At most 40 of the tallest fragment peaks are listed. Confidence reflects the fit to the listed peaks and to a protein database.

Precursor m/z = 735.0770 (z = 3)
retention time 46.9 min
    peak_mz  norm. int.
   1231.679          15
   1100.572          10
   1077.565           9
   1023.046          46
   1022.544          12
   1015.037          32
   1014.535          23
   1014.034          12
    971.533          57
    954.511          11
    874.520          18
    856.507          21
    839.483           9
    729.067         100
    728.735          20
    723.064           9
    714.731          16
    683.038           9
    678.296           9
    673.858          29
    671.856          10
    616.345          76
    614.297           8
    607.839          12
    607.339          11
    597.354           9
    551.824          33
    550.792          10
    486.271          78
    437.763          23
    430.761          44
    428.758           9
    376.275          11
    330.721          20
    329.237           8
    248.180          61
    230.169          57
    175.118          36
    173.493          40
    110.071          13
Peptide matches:
1) [TMT6plex]-EEVQTLREEAEK[TMT6plex]QR (90%)
Modified residues: a TMT 6/10/11-plex tag on the N-terminus and a TMT 6/10/11-plex tag on K12
Formula: C87[13C]8H161N25[15N]2O32
Theoretical neutral mass: 2202.2010 Da
Matched intensity: 33%
Protein match: Nuclear mitotic apparatus protein 1 (NUMA1, A0A0B8RSH5)
Order not shown by the fragments: E1-E9, A10-E11, K12-Q13
Fragment ions: p-H2O+++ (729.067) | y6-H2O++ (486.271) | tag ion (230.169) | y5++ (430.761) | y1 (175.118) | y3++ (330.721) | y7-H2O++ (550.792)

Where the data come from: The biological material was derived from Sus scrofa domesticus. Sample conditions: strain: Large White; material: myocardial tissue. The sample was digested using trypsin. Instrument used: Orbitrap Fusion. Fragmentation used: HCD.